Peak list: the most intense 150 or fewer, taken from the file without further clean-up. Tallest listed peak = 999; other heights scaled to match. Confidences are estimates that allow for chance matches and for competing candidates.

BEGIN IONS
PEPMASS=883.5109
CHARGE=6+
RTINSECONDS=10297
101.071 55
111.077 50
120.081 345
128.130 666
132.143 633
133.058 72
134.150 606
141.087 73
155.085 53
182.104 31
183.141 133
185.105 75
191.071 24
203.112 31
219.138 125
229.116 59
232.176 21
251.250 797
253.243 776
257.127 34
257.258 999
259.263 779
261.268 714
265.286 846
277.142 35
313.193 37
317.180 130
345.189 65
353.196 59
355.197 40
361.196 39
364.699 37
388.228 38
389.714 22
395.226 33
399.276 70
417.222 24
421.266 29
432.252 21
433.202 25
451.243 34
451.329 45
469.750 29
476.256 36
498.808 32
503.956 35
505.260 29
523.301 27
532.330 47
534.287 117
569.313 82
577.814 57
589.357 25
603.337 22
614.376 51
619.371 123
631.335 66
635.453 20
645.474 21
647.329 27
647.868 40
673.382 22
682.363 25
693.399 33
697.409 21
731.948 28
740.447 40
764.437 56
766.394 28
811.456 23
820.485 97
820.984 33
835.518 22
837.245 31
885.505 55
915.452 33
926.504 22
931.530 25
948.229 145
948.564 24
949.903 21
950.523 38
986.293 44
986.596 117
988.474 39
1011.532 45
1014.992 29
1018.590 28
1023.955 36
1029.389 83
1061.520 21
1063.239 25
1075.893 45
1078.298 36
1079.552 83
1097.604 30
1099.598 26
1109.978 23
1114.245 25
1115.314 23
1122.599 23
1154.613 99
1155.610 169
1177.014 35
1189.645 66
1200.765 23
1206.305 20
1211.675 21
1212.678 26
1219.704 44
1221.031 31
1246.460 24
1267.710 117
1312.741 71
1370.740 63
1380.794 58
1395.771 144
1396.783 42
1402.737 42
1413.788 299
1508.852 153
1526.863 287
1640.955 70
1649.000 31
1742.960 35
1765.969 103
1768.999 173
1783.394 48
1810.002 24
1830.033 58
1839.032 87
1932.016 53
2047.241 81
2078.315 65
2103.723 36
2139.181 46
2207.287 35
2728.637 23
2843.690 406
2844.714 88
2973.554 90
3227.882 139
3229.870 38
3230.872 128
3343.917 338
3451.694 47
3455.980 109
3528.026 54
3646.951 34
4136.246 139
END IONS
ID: [TMTpro]-K[TMTpro]DGSASGTTLLEALDC[Carbamidomethyl]ILPPTRPTDK[TMTpro]PLRLPLQDVYK[TMTpro]
Confidence: 0.90
Competing matches: n/a
Mods: a TMTpro tag on the N-terminus, a TMTpro tag on K1, carbamidomethylation on C16, a TMTpro tag on K26 and a TMTpro tag on K37
Matched intensity: 28%
Backbone bonds with an ion: 12 of 36
Precursor neutral mass: 5295.022 Da
Matched peaks: Q immonium (101.071); reporter (128.130); reporter (132.143); reporter (134.150); y1 (451.329); b4 2+ (498.808); b6-NH3 2+ (569.313); y2 (614.376); b8-H2O 2+ (647.868); y4-NH3 (811.456); b11 2+ (820.485); b11 2+ isotope (820.984); b2-NH3 (835.518); y19 3+ (948.229); y19 3+ isotope (948.564); y23 3+ (1115.314); b7 (1211.675); b7 isotope (1212.678); y26 3+ (1219.704); b19-NH3 2+ (1267.710); b8 (1312.741); b9-H2O (1395.771); b9-H2O isotope (1396.783); b9 (1413.788); b10-H2O (1508.852); b10 (1526.863); b12 (1768.999); y12 (2078.315); y18-NH3 (2728.637); y23 (3343.917); y25 (3528.026)

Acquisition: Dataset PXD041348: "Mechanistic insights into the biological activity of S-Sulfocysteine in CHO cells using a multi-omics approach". Sample from Cricetulus griseus. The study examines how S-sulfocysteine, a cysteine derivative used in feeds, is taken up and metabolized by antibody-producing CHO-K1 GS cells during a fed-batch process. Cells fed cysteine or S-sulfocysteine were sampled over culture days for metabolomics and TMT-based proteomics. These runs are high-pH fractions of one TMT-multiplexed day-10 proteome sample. Recorded for this sample: run type: fraction series; strain: CHO-K1 GS; material: cells; extract: tryptic peptides, high pH reversed-phase fraction; fraction: fraction 4. Proteins were cut into peptides with trypsin. Data acquired on timsTOF Pro.